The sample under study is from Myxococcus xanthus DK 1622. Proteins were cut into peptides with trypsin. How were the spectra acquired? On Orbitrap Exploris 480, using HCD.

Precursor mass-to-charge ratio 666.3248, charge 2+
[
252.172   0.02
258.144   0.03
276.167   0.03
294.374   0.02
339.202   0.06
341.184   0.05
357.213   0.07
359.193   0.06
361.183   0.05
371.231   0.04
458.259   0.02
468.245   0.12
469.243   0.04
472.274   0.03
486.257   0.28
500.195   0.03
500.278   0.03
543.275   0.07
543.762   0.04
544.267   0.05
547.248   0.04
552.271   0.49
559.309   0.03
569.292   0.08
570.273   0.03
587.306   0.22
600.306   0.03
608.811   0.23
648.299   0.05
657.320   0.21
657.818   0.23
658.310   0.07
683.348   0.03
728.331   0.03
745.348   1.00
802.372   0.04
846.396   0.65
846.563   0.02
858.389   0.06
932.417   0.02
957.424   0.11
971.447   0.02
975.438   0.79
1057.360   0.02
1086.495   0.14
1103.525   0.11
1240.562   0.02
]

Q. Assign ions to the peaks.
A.
mz,ion
258.144,internal KE
339.202,b3-H2O
341.184,internal KET-H2O
357.213,b3
359.193,internal KET
361.183,y3
371.231,internal LKE
458.259,a4
468.245,b4-H2O
472.274,internal LKET
486.257,b4
500.195,internal PTGED
543.762,y10-NH3(2+)
544.267,y10-NH3(2+) M+1
547.248,y5
552.271,y10(2+)
559.309,a5
569.292,b5-H2O
570.273,b5-NH3
587.306,b5
608.811,y11(2+)
648.299,y6
657.320,precursor-H2O(2+)
657.818,precursor-NH3(2+)
745.348,y7
846.396,y8
957.424,y9-H2O
975.438,y9
1086.495,b10
1103.525,y10

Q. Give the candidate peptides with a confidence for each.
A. DLKETPTGEDAR
How sure: 99%

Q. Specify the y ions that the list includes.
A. y3, y5, y6, y7, y8, y9, y10 and y11.